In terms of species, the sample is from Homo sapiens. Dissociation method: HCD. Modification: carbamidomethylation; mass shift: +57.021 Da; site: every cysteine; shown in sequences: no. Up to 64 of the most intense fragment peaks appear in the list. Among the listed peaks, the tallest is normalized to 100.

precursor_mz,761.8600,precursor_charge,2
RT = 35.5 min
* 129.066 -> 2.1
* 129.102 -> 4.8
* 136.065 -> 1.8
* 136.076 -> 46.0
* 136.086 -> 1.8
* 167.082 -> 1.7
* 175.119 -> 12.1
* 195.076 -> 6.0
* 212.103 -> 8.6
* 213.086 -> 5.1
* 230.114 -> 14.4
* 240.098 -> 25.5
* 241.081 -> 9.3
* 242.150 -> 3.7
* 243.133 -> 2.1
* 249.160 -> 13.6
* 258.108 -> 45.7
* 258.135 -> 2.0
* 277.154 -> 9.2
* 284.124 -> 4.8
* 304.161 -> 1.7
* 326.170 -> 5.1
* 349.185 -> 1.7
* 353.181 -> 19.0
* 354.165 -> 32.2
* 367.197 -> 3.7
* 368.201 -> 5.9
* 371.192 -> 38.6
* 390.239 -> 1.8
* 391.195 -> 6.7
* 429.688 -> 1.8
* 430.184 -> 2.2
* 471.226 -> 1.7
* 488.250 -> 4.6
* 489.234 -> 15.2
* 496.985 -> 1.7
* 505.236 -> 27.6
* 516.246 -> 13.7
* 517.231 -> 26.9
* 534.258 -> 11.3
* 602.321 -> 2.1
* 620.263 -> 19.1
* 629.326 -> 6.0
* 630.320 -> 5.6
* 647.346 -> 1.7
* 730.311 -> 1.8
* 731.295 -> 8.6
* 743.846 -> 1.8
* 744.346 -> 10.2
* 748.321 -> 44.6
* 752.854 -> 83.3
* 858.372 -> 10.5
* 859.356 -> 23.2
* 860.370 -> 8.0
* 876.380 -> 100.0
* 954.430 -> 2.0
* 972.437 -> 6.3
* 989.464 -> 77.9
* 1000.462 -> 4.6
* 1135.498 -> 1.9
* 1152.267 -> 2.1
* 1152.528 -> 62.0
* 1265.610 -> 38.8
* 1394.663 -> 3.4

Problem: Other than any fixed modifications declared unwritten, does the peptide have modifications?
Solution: None to report.

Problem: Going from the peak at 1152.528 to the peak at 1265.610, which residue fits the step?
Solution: The step is 113.082; leucine or isoleucine (L/I) has residue mass 113.084 and matches it.

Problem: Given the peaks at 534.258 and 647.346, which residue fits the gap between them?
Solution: The separation is 113.088, consistent with leucine or isoleucine (L/I) at residue mass 113.084.

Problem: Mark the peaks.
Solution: {"y1": 175.12, "y2": 304.16, "y3": 391.20, "y4": 505.24, "y5": 620.26, "y6": 748.32, "y7": 876.38, "y8": 989.46, "y9": 1152.53, "y10": 1265.61, "y11": 1394.66, "b2": 258.11, "b3": 371.19, "b4": 534.26, "b5": 647.35, "y6-H2O": 730.31, "y6-NH3": 731.30, "y7-H2O": 858.37, "y7-NH3": 859.36, "y7-H2O 2+": 429.69, "y7-NH3 2+": 430.18, "y8-NH3": 972.44, "y9-NH3": 1135.50, "b2-H2O": 240.10, "b2-NH3": 241.08, "b3-H2O": 353.18, "b3-NH3": 354.17, "b4-H2O": 516.25, "b4-NH3": 517.23, "b5-H2O": 629.33, "a2": 230.11, "prec-H2O 2+": 752.85, "int(IQ)": 242.15, "int(EL)": 243.13, "int(LY-CO)": 249.16, "int(LY)": 277.15, "int(LYI)": 390.24, "imm(Y)": 136.08}

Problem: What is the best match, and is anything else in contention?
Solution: QELYIQQDNSER
Chance of being right: 99%

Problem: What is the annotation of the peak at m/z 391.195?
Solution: The peak at m/z 391.195 is assigned to y3, which represents the last 3 residues (SER), charge 1+.

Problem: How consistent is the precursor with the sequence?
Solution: The theoretical m/z is 761.8603, which gives an error of -0.3 ppm.